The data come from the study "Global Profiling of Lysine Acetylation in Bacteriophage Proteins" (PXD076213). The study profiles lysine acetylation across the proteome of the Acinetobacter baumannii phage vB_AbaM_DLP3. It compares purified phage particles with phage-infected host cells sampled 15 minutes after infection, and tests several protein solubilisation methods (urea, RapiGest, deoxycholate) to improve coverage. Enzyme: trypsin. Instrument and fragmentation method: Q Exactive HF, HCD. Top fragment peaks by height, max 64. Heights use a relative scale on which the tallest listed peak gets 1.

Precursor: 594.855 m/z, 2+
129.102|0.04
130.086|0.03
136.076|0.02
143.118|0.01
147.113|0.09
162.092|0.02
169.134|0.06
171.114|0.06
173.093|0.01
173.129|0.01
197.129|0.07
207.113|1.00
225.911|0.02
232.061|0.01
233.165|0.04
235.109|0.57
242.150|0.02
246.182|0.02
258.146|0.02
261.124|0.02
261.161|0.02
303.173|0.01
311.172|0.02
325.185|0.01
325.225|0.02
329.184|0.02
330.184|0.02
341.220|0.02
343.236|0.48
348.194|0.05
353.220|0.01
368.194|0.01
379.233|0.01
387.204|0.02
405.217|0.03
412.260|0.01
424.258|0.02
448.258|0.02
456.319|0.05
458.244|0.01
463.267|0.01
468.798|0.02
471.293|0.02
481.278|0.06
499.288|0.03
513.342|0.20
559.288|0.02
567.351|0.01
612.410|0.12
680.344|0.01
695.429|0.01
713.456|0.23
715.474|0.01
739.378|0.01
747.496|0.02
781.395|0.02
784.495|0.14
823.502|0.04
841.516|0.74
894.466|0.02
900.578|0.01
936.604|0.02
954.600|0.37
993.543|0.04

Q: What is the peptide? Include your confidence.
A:
  SFLGATVGLPVK | very strong

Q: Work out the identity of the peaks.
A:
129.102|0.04 y1-H2O
130.086|0.03 y1-NH3
136.076|0.02 unassigned
143.118|0.01 int(LG-CO)
147.113|0.09 y1
162.092|0.02 unassigned
169.134|0.06 int(PV-CO)
171.114|0.06 int(LG)
173.093|0.01 int(AT)
173.129|0.01 unassigned
197.129|0.07 int(PV)
207.113|1.00 a2
225.911|0.02 unassigned
232.061|0.01 unassigned
233.165|0.04 int(FL-CO)
235.109|0.57 b2
242.150|0.02 int(LGA)
246.182|0.02 y2
258.146|0.02 int(TVG)
261.124|0.02 unassigned
261.161|0.02 int(FL)
303.173|0.01 unassigned
311.172|0.02 unassigned
325.185|0.01 unassigned
325.225|0.02 y3-H2O
329.184|0.02 int(GATV)
330.184|0.02 b3-H2O
341.220|0.02 unassigned
343.236|0.48 y3
348.194|0.05 b3
353.220|0.01 unassigned
368.194|0.01 unassigned
379.233|0.01 unassigned
387.204|0.02 b4-H2O
405.217|0.03 b4
412.260|0.01 y9-H2O 2+
424.258|0.02 unassigned
448.258|0.02 unassigned
456.319|0.05 y4
458.244|0.01 b5-H2O
463.267|0.01 unassigned
468.798|0.02 y10-H2O 2+
471.293|0.02 unassigned
481.278|0.06 unassigned
499.288|0.03 unassigned
513.342|0.20 y5
559.288|0.02 b6-H2O
567.351|0.01 unassigned
612.410|0.12 y6
680.344|0.01 unassigned
695.429|0.01 unassigned
713.456|0.23 y7
715.474|0.01 unassigned
739.378|0.01 unassigned
747.496|0.02 unassigned
781.395|0.02 unassigned
784.495|0.14 y8
823.502|0.04 y9-H2O
841.516|0.74 y9
894.466|0.02 unassigned
900.578|0.01 unassigned
936.604|0.02 unassigned
954.600|0.37 y10
993.543|0.04 unassigned

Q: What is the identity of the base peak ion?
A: The peak at m/z 207.113 is a2: the first 2 residues (SF), charge 1+, minus CO.

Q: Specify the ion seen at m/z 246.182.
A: m/z 246.182 represents y2, namely the last 2 residues (VK), charge 1+.

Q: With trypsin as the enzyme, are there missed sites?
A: None present.